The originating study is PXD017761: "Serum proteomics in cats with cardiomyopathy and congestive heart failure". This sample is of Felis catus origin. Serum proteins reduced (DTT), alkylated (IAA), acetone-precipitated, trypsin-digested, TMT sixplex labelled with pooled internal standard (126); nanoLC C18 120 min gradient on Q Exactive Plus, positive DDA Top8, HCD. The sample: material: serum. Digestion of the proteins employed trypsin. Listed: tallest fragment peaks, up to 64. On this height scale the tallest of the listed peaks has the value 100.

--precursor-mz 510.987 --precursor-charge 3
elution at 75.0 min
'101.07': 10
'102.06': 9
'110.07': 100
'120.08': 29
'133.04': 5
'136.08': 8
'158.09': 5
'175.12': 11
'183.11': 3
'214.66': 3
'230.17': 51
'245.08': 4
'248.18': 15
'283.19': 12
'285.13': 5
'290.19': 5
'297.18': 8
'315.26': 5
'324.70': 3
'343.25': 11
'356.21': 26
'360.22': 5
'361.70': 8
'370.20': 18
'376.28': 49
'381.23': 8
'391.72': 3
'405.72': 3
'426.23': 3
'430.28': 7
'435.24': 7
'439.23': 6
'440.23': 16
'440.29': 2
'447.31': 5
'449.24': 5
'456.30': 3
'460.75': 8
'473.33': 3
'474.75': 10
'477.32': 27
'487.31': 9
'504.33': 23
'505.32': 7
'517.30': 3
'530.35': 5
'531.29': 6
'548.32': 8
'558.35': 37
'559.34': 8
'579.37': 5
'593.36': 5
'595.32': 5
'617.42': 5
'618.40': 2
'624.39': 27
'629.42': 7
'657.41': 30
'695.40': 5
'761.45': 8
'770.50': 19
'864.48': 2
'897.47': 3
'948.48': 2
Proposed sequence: (tmt)-ISQVLHFTK(tmt) [99%]
Formula: C66[13C]8H121N15[15N]2O17
Intensity explained: 59%
Bonds covered: 8 of 8
Observed mass: 1529.939 Da
Residues whose order the peaks leave open: none
Explained peaks: Q immonium 101.07 | H immonium 110.07 | F immonium 120.08 | tag ion 230.17 | HF internal 285.13 | a1 315.26 | b1 343.25 | y1 376.28 | y4(2+) 381.23 | b2 430.28 | y2 477.32 | y6(2+) 487.31 | a3 530.35 | b3 558.35 | y3 624.39 | a4 629.42 | b4 657.41 | y4 761.45 | b5 770.50